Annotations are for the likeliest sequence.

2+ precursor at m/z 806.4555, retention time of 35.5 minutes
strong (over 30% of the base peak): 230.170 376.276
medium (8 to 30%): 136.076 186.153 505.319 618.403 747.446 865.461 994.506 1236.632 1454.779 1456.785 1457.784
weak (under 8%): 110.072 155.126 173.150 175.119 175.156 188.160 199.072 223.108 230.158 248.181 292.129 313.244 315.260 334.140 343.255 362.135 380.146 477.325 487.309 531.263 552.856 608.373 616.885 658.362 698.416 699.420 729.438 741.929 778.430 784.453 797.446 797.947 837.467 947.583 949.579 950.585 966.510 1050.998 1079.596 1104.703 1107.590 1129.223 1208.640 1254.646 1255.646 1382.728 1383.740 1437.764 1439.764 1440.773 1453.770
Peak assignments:
136.076	immonium Y
199.072	b2-H2O
230.170	cleaved tag
292.129	int(YQ)
362.135	b3-H2O
376.276	y1
380.146	b3
487.309	y2-H2O
505.319	y2
552.856	y5++
608.373	y6-NH3++
616.885	y6++
618.403	y3
698.416	y7++
729.438	y4-H2O
741.929	y8++
747.446	y4
778.430	int(YQK(+229.16)E)
797.446	precursor-H2O++
797.947	precursor-NH3++
837.467	a5
865.461	b5
966.510	a6
994.506	b6
1079.596	a7
1104.703	y5
1107.590	b7
1208.640	a8
1236.632	b8
Possible sequences:
- (+42.01)-SSYQK(+229.16)ELEK(+229.16) - 99%
Modifications: acetylation on the N-terminus, a TMT 6/10/11-plex tag on K5 and a TMT 6/10/11-plex tag on K9
Chemical formula: C66[13C]8H120N14[15N]2O23
Monoisotopic mass: 1610.8921 Da
Bonds covered: 8 of 8
Source protein: Tropomodulin-4 (Tmod4, Q9JLH8)
Protein positions: 2-10

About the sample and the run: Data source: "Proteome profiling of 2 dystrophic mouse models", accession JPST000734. Organism: Mus musculus. Recorded for this sample: strain: C57BL/6 background; material: tibialis anterior muscle; health: mixed: healthy and Duchenne muscular dystrophy models; time: 16 weeks of age; multiplexed genotypes: wild type, mdx, mdx52 (3 mice each); fraction: IEF fraction 57. The sample was digested using trypsin. The instrument was Q Exactive, and the fragmentation method was HCD.